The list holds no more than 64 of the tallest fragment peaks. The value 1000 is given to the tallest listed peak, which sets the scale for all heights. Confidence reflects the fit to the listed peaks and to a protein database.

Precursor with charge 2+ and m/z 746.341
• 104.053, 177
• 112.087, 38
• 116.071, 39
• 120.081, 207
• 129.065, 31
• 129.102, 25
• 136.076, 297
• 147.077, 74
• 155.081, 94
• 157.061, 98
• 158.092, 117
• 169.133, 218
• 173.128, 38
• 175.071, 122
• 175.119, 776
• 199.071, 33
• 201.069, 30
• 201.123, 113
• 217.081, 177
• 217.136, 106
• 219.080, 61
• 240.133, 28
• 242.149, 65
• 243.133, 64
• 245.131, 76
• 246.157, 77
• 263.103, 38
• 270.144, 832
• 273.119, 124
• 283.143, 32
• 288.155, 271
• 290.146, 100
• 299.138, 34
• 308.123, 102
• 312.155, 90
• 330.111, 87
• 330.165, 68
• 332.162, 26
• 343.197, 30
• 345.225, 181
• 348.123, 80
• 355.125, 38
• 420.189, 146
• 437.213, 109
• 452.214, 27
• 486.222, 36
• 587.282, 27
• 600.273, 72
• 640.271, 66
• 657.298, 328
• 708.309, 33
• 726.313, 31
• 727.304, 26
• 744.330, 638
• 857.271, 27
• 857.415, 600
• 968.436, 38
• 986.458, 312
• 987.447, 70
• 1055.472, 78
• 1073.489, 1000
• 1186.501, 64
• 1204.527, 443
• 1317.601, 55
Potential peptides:
#1 SSLMSEIGSYFDR [0.90]
#2 SSLMSEISGYFDR [0.05]
Two adjacent residues could be the other way round.
Elemental formula: C64H98N16O23S
Matched intensity: 83%
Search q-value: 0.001
Source protein: Phycocyanin, beta subunit (Osc7112_2009, K9VE97)
Protein positions: 154-166
Measured neutral mass: 1490.667 Da
What each peak is for the first candidate: 104.053 = Imm-M, 112.087 = Imm-R-NH3, 120.081 = Imm-F, 136.076 = Imm-Y, 147.077 = a2, 157.061 = b2-H2O, 158.092 = y1-NH3, 173.128 = int. SL-CO, 175.071 = b2, 175.119 = y1, 199.071 = int. SE-H2O, 201.069 = int. MS-H2O, 201.123 = int. SL, 217.081 = int. SE, 217.136 = int. LM-CO, 219.080 = int. MS, 243.133 = int. EI, 245.131 = int. LM, 263.103 = int. FD, 270.144 = b3-H2O, 273.119 = y2-NH3, 288.155 = b3, 290.146 = y2, 308.123 = int. GSY, 312.155 = int. SEI-H2O, 330.111 = int. MSE-H2O, 330.165 = int. SEI, 332.162 = int. SLM, 348.123 = int. MSE, 420.189 = y3-NH3, 437.213 = y3, 600.273 = y4, 726.313 = y6-H2O, 727.304 = y6-NH3, 744.330 = y6, 857.415 = y7, 986.458 = y8, 1055.472 = b10, 1073.489 = y9, 1204.527 = y10

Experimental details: The sample material stems from Phormidium rubidum A09DM. The enzyme used for digestion was trypsin. Spectra were acquired on Q Exactive.